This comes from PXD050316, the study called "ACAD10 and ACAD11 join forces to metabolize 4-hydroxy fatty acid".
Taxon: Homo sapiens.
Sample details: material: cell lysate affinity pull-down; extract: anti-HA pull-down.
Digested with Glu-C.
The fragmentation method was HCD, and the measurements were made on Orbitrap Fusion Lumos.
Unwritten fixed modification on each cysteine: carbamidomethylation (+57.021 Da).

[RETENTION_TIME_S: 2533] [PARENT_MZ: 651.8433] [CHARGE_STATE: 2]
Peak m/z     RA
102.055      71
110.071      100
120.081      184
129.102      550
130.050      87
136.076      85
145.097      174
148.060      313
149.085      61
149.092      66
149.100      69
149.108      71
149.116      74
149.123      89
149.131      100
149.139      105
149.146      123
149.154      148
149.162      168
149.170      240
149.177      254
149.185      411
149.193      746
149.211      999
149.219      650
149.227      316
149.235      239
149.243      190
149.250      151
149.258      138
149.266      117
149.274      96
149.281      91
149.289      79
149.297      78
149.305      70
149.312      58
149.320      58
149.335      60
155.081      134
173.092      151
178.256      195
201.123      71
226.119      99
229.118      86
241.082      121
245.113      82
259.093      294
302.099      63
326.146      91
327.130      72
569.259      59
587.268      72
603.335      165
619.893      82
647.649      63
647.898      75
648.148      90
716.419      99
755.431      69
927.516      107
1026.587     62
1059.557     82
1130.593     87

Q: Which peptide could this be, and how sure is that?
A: ATADDLIKVVEE (prob. 0.99)

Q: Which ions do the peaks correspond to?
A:
102.055,imm(E)
130.050,y1-H2O
145.097,a2
148.060,y1
155.081,b2-H2O
173.092,b2
226.119,b3-H2O
259.093,y2-H2O
569.259,b6-H2O
587.268,b6
603.335,y5
716.419,y6
927.516,b9
1026.587,b10
1059.557,y9
1130.593,y10

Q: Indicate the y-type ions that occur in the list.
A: y1, y5, y6, y9 and y10.

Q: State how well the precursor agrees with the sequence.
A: The calculated value is m/z 651.8430, and the resulting error is +0.4 ppm.

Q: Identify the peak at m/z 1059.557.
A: Ion y9 is the peak at m/z 1059.557: the last 9 residues (DDLIKVVEE), charge 1+.